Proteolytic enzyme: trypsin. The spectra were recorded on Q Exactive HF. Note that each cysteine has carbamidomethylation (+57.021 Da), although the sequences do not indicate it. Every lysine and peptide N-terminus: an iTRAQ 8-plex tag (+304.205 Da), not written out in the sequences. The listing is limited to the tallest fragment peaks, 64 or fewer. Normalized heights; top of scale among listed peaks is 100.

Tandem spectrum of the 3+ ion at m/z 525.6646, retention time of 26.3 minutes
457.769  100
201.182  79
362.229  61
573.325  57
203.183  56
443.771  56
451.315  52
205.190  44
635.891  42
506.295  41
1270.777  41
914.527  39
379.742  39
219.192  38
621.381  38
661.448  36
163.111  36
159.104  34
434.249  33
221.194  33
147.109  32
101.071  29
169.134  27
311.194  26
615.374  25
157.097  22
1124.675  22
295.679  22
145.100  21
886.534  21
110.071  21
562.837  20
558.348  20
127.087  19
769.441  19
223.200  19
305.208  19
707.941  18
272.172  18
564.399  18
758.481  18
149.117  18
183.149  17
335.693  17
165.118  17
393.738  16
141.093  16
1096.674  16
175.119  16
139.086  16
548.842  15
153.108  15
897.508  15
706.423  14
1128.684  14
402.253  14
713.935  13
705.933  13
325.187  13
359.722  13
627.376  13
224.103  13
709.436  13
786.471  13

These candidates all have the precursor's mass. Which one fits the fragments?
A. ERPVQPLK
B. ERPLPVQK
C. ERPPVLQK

(A)

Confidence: almost certain
Ions assigned: 457.769 = b5++; 573.325 = b2-NH3; 451.315 = y1; 506.295 = b6++; 914.527 = b5; 661.448 = y3; 434.249 = b1; 101.071 = Q immonium; 1124.675 = b7; 295.679 = b2++; 886.534 = a5; 562.837 = b7++; 769.441 = b4-NH3; 305.208 = cleaved tag; 564.399 = y2; 758.481 = a4; 335.693 = b3-NH3++; 393.738 = b4++; 1096.674 = a7; 897.508 = b5-NH3; 325.187 = internal PVQ; 786.471 = b4